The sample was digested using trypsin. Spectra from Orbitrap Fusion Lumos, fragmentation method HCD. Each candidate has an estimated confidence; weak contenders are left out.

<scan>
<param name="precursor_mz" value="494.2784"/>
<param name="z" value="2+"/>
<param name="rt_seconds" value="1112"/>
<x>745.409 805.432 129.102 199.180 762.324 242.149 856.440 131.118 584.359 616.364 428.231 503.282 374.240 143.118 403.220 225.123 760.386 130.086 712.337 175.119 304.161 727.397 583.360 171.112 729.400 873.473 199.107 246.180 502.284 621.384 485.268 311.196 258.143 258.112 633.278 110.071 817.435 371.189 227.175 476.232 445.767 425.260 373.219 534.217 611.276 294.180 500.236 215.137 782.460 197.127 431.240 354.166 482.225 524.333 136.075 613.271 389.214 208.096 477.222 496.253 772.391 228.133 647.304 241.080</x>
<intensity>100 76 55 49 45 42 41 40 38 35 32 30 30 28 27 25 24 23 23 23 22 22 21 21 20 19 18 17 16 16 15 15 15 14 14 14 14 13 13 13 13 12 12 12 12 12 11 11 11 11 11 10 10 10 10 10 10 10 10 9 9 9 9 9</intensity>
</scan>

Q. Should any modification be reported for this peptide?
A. Modifications to report: none.

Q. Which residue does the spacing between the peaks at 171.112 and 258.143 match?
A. The peaks are 87.031 apart, matching serine (S) with residue mass 87.032.

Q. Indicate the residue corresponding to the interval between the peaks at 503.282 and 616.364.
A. Between the peaks lies a gap of 113.082, matching leucine or isoleucine (L/I), for which the residue mass is 113.084.

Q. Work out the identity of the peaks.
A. {"y3+": 374.240, "y4+": 503.282, "y5+": 616.364, "y7+": 817.435, "b2+": 171.112, "b3+": 258.143, "b5+": 485.268, "b7+": 727.397, "y1-H2O+": 129.102, "y1-NH3+": 130.086, "a2+": 143.118}

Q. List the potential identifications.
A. GISNLELNK
How sure: fairly confident, 90%
Close rivals: LQELEGAVK selected as M+1 - doubtful, 5%
The evidence is split between these peptides.

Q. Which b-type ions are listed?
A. b2, b3, b5 and b7.

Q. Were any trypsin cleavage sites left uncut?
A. No missed cleavages.

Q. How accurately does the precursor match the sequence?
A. Theoretical m/z 494.2771; mass error +2.6 ppm.

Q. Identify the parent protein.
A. M-phase phosphoprotein 8 (Mphosph8, Q3TYA6), residues 368 to 376.